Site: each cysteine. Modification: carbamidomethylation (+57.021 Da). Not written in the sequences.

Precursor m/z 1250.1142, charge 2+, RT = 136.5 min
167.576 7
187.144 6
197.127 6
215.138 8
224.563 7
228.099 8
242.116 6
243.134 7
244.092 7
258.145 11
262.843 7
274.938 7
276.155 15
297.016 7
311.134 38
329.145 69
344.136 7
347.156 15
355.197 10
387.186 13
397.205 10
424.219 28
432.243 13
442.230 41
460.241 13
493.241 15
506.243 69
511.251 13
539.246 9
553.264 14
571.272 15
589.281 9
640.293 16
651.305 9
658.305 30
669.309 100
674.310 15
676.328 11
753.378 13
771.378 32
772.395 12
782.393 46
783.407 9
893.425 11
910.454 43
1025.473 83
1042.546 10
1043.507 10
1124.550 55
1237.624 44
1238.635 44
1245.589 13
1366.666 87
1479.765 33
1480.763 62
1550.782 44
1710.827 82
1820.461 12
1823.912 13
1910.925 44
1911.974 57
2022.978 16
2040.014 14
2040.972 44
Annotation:
187.14: int TI-CO
197.13: int TI-H2O
215.14: int TI
228.10: b3-H2O+
243.13: int IE
244.09: int DQ
258.15: y2-H2O+
276.16: y2+
329.15: b4-H2O+
347.16: b4+
387.19: y3-H2O+
432.24: a5+
442.23: b5-H2O+
460.24: b5+
506.24: y4+
571.27: b6-H2O+
589.28: b6+
651.31: y5-H2O+
658.31: b7-H2O+
669.31: y5+
676.33: b7+
771.38: b8-H2O+
782.39: y6+
893.43: y7-NH3+
910.45: y7+
1025.47: y8+
1124.55: y9+
1237.62: y10+
1238.64: y10+ isotope
1366.67: y11+
1479.77: y12+
1550.78: y13+
1710.83: y14+
1823.91: y15+
1910.93: y16+
2022.98: y17-NH3+
2040.01: y17+
Ranking:
- SGTTIESLCALELVDQIYTEEK 99%
PTMs: only the fixed ones
Monoisotopic mass: 2498.2098 Da
Matched intensity: 72%
Cleavages seen: 16 of 21
Order not fixed by the main ion series: S1-T4, T19-E20, E21-K22

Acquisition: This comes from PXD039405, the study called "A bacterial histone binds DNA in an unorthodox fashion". The peptides result from digestion with trypsin. The technique used to fragment the peptides was HCD.